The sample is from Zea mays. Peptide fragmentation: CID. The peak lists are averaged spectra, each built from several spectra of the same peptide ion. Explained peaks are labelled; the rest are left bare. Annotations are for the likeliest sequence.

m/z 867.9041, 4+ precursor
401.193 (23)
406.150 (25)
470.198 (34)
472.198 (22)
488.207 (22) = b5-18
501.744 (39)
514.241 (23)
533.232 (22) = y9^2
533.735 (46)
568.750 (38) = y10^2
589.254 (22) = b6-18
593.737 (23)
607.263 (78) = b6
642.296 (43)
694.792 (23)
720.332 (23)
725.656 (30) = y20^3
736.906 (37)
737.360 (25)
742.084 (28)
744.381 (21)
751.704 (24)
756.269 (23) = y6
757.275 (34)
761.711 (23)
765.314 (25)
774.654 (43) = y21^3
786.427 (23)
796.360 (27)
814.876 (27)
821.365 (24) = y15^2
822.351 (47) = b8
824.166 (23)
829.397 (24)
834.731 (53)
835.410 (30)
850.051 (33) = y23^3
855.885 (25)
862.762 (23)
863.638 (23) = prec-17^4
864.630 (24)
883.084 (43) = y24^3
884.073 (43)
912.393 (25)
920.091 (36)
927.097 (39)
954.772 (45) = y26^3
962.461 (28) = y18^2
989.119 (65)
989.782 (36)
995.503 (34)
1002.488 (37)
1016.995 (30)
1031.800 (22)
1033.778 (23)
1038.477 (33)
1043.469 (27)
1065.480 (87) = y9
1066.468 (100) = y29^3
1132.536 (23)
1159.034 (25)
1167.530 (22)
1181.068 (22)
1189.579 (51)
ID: EAASFTSQVIIM[+15.9949]NHPGQIGN[+0.9840]GYAPVLDC[+57.0215]HTSH
Confidence: 85%
Molecular formula: C149H226N42O50S2 | Cleavages seen: 11 of 31 | Source protein: Elongation factor 1-alpha (EF1A, Q41803) | Location: 324-355 | Species: Zea mays